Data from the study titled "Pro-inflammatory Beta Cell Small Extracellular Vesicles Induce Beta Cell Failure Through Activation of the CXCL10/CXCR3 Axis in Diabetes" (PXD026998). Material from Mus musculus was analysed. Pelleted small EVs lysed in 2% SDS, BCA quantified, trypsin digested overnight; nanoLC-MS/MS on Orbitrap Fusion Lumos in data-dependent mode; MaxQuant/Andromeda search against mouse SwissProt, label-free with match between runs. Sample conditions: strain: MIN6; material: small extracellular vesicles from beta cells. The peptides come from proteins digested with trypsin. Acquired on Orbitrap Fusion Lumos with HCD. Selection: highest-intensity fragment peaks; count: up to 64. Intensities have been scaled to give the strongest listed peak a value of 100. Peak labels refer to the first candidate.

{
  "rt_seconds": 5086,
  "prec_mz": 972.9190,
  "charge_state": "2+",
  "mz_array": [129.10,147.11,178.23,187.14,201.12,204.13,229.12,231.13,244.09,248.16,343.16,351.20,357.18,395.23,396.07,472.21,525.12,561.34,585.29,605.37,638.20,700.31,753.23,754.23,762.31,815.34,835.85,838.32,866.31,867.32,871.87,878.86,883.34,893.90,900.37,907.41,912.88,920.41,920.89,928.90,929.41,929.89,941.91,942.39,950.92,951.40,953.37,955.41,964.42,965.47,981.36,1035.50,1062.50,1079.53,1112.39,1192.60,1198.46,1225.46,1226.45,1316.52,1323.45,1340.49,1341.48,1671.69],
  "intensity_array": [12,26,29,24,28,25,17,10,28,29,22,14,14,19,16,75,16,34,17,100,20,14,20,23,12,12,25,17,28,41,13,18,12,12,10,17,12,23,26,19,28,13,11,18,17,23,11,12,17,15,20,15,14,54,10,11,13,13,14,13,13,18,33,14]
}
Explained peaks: 129.10: y1-H2O, 147.11: y1, 201.12: a2, 229.12: b2, 231.13: y2-NH3, 248.16: y2, 343.16: b3, 357.18: int(INE), 395.23: y3, 396.07: int(D[+52.9115]IN), 472.21: b4, 525.12: int(NEID[+52.9115]), 585.29: b5, 605.37: y5, 753.23: b6, 838.32: a7, 866.31: b7, 965.47: y8, 1062.50: y9-NH3, 1079.53: y9, 1192.60: y10, 1225.46: b10, 1226.45: b10 iso1, 1323.45: b11-NH3
Suggested sequence: DINEIDINMNDPLFTK, carrying an iron(III) ion in place of three protons (+52.911 Da) at an undetermined site (0.90)